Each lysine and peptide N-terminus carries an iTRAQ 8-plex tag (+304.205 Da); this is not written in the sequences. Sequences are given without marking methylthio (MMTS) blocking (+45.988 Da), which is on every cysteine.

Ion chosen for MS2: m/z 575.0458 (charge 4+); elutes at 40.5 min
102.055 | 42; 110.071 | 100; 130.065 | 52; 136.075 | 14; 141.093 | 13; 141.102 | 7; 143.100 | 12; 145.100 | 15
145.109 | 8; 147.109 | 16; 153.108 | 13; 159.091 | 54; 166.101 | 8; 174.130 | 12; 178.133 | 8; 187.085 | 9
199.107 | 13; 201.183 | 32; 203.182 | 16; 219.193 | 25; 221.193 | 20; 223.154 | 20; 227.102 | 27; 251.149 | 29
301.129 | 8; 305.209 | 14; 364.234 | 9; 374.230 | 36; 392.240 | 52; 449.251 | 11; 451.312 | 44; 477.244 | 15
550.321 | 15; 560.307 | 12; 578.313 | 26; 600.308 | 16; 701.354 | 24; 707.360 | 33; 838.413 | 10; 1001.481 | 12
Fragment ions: y1 +K at 451.312, y2 +C at 600.308, y3 +T at 701.354, y4 +H at 838.413, y5 +Y at 1001.481, b1 +S at 392.240, b2 +W at 578.313, b3 +E at 707.360, b2-H2O at 560.307, a2 at 550.321, internal-EP-CO at 199.107, internal-LH-CO at 223.154, internal-EP at 227.102, internal-LH at 251.149, E immonium at 102.055, H immonium at 110.071, Y immonium at 136.075, W immonium at 159.091, intact tag at 305.209
Leading candidate: SWEPELHIYHTCK, 0.99
Mods: only the fixed ones
Elemental formula: C90[13C]14H157N25[15N]2O27S2
Calculated mass: 2296.1594 Da
Precursor error: -2.3 ppm
Matched intensity: 62%
From protein: Protein-L-isoaspartate(D-aspartate) O-methyltransferase (Pcmt1, A0A0V1FCW9)
Order not shown by the fragments: P4-I8

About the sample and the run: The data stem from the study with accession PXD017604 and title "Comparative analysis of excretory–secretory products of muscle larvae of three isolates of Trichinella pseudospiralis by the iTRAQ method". The sample derives from Trichinella pseudospiralis. The sample: material: excretory-secretory products of muscle larvae; time: muscle larva stage; isolates mixed: USA, Australia, Russia (2 channels each). The protein sample was treated with trypsin for digestion. The data come from Q Exactive.